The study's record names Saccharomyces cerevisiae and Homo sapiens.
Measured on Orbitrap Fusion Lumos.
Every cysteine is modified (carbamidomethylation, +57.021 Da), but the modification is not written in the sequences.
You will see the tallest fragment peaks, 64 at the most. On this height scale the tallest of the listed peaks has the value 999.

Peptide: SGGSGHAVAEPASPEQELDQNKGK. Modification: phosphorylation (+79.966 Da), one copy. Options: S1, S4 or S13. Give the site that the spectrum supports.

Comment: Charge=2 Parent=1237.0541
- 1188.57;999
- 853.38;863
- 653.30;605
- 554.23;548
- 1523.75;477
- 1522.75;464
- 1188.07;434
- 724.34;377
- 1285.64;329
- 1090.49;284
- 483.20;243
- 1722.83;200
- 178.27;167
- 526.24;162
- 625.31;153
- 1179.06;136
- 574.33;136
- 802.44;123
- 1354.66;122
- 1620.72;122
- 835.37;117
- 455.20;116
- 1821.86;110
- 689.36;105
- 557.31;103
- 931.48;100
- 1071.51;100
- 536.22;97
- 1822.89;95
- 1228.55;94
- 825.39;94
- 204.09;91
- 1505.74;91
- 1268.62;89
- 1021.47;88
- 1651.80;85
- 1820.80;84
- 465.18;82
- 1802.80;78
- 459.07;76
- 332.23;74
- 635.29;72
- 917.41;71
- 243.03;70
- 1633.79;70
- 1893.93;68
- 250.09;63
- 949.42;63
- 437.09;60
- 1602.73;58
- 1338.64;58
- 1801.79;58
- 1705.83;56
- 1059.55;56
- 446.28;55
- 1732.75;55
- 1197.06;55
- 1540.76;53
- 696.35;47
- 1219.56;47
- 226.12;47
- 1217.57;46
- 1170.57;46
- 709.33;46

The answer is S13, corresponding to SGGSGHAVAEPAS(ph)PEQELDQNKGK. On the basis of b7 at 554.23, b8 at 653.30 and b10 at 853.38, the site that fits is S13, not S4. There is a fit between b7 at 554.23, b8 at 653.30 and b10 at 853.38 and S13, and none between b7 at 554.23, b8 at 653.30 and b10 at 853.38 and S1.

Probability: 99%
Fragment ions:
1188.57  precursor-H3PO4^2 isotope
853.38  b10
653.30  b8
554.23  b7
1523.75  y14-H3PO4 isotope
1522.75  y14-H3PO4
1188.07  precursor-H3PO4^2
724.34  b9
1285.64  y11
1090.49  b13-H3PO4
483.20  b6
1722.83  y16-H3PO4
526.24  a7
625.31  a8
574.33  y5
802.44  y7
1354.66  y12-H3PO4
1620.72  y14
835.37  b10-H2O
455.20  a6
689.36  y6
557.31  y5-NH3
931.48  y8
536.22  b7-H2O
1228.55  precursor-NH3^2
825.39  a10
1268.62  y11-NH3
1021.47  b12
1651.80  y15-H3PO4
1820.80  y16
465.18  b6-H2O
1802.80  y16-H2O
332.23  y3
635.29  b8-H2O
1602.73  y14-H2O
1801.79  b19-H3PO4
1059.55  y9
446.28  y4
1732.75  y15-NH3
696.35  a9
1170.57  y10-H2O